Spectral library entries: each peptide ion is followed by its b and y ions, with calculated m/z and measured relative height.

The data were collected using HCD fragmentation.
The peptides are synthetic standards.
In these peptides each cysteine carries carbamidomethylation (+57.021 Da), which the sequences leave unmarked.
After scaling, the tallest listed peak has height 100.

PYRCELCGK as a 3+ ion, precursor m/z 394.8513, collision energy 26
picco 147.113 int. 3 = y1
picco 204.134 int. 6 = y2
picco 209.116 int. 1 = b3²⁺
picco 239.128 int. 1 = y4²⁺
picco 261.123 int. 1 = b2
picco 289.131 int. 1 = b4²⁺
picco 353.652 int. 7 = b5²⁺
picco 364.165 int. 9 = y3
picco 410.195 int. 4 = b6²⁺
picco 417.224 int. 1 = b3
picco 461.715 int. 14 = y7²⁺
picco 477.249 int. 5 = y4
picco 490.210 int. 1 = b7²⁺
picco 518.721 int. 1 = b8²⁺
picco 543.247 int. 100 = y8²⁺
picco 577.255 int. 1 = b4
picco 606.292 int. 1 = y5
picco 706.298 int. 4 = b5
picco 766.322 int. 2 = y6
picco 819.382 int. 4 = b6

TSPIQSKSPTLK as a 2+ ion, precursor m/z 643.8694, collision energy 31
picco 147.113 int. 6 = y1
picco 189.087 int. 5 = b2
picco 260.197 int. 3 = y2
picco 286.140 int. 2 = b3
picco 399.224 int. 3 = b4
picco 444.761 int. 6 = y8²⁺
picco 458.297 int. 6 = y4
picco 501.303 int. 5 = y9²⁺
picco 545.329 int. 8 = y5
picco 549.830 int. 100 = y10²⁺
picco 593.346 int. 10 = y11²⁺
picco 673.424 int. 5 = y6
picco 742.409 int. 3 = b7
picco 760.456 int. 17 = y7
picco 829.441 int. 1 = b8
picco 888.515 int. 23 = y8
picco 1001.599 int. 7 = y9
picco 1027.542 int. 1 = b10
picco 1098.652 int. 11 = y10
picco 1140.626 int. 1 = b11

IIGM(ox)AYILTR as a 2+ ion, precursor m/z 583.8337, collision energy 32
picco 175.119 int. 10 = y1
picco 227.175 int. 18 = b2
picco 276.167 int. 5 = y2
picco 284.197 int. 11 = b3
picco 389.251 int. 13 = y3
picco 431.232 int. 3 = b4
picco 442.239 int. 3 = y7²⁺
picco 502.335 int. 16 = y4
picco 527.292 int. 4 = y9²⁺
picco 665.398 int. 28 = y5
picco 736.435 int. 50 = y6
picco 883.471 int. 7 = y7
picco 940.492 int. 100 = y8
picco 1053.576 int. 11 = y9

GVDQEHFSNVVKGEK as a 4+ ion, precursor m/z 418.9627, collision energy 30
picco 147.113 int. 57 = y1
picco 157.097 int. 23 = b2
picco 231.140 int. 4 = y4²⁺
picco 272.124 int. 2 = b3
picco 276.155 int. 3 = y2
picco 280.674 int. 9 = y5²⁺
picco 330.208 int. 5 = y6²⁺
picco 333.177 int. 47 = y3
picco 382.208 int. 4 = y10³⁺
picco 387.229 int. 6 = y7²⁺
picco 425.223 int. 2 = y11³⁺
picco 430.745 int. 7 = y8²⁺
picco 461.272 int. 47 = y4
picco 467.909 int. 2 = y12³⁺
picco 504.280 int. 10 = y9²⁺
picco 506.251 int. 67 = y13³⁺
picco 560.340 int. 100 = y5
picco 572.809 int. 30 = y10²⁺
picco 637.330 int. 14 = y11²⁺
picco 659.409 int. 8 = y6
picco 758.873 int. 2 = y13²⁺
picco 773.452 int. 7 = y7
picco 860.484 int. 8 = y8
picco 1007.552 int. 6 = y9

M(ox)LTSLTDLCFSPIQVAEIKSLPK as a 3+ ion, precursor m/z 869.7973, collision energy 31
picco 147.113 int. 13 = y1
picco 244.166 int. 64 = y2
picco 261.127 int. 100 = b2
picco 357.250 int. 9 = y3
picco 362.174 int. 33 = b3
picco 444.282 int. 16 = y4
picco 449.206 int. 10 = b4
picco 562.291 int. 13 = b5
picco 572.377 int. 24 = y5
picco 661.906 int. 31 = y12²⁺
picco 685.461 int. 12 = y6
picco 705.422 int. 14 = y13²⁺
picco 778.365 int. 10 = b7
picco 778.956 int. 15 = y14²⁺
picco 814.503 int. 15 = y7
picco 858.971 int. 30 = y15²⁺
picco 885.540 int. 47 = y8
picco 984.609 int. 35 = y9
picco 1023.551 int. 33 = y18²⁺
picco 1112.667 int. 34 = y10
picco 1174.133 int. 28 = y21²⁺
picco 1225.751 int. 12 = y11
picco 1322.804 int. 86 = y12
picco 1409.836 int. 37 = y13
picco 1556.905 int. 15 = y14